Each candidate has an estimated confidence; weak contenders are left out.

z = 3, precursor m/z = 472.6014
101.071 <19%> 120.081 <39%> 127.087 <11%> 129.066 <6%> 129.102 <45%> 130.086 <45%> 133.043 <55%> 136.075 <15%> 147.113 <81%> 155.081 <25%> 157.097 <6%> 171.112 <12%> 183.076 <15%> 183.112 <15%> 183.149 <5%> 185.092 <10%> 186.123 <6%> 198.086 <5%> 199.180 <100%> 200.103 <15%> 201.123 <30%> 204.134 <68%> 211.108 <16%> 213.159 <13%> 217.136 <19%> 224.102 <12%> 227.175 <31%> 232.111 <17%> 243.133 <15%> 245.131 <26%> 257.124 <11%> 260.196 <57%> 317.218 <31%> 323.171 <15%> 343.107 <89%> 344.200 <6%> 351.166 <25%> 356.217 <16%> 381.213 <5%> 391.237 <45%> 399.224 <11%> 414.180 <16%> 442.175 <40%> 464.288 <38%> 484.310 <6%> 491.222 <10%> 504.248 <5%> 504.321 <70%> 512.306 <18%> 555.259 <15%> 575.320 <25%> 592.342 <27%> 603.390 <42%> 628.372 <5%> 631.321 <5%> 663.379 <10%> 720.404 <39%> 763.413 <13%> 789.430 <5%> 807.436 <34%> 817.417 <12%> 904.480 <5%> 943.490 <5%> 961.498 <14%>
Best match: LIEVGPSGAQFLGK
Match confidence: 99%
Alternatives: none found
Modified residues: none; Elemental formula: C65H106N16O19; Error: +0.3 ppm; Intensity explained: 54%; Cleavages seen: 12 of 13; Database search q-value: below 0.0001; Protein: Isoform 2 of Ankyrin-2 (Ank2, Q8C8R3-2)
Labelled peaks: 101.071 Imm-Q, 120.081 Imm-F, 127.087 GP-28 internal, 129.066 GA internal, 129.102 y1-18, 130.086 y1-17, 147.113 y1, 155.081 GP internal, 157.097 VG internal, 171.112 LG internal, 185.092 PS internal, 186.123 y2-18, 199.180 a2, 200.103 AQ internal, 204.134 y2, 227.175 b2, 243.133 IE internal, 257.124 GAQ internal, 317.218 y3, 356.217 b3, 399.224 IEVG internal, 464.288 y4, 484.310 a5, 512.306 b5, 575.320 y5-17, 592.342 y5, 663.379 y6, 720.404 y7, 789.430 y8-18, 807.436 y8, 904.480 y9, 943.490 y10-18, 961.498 y10

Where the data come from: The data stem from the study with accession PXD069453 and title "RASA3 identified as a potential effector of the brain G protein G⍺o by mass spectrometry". The sample was obtained from Mus musculus. Digest: trypsin. Instrument used: Q Exactive Plus.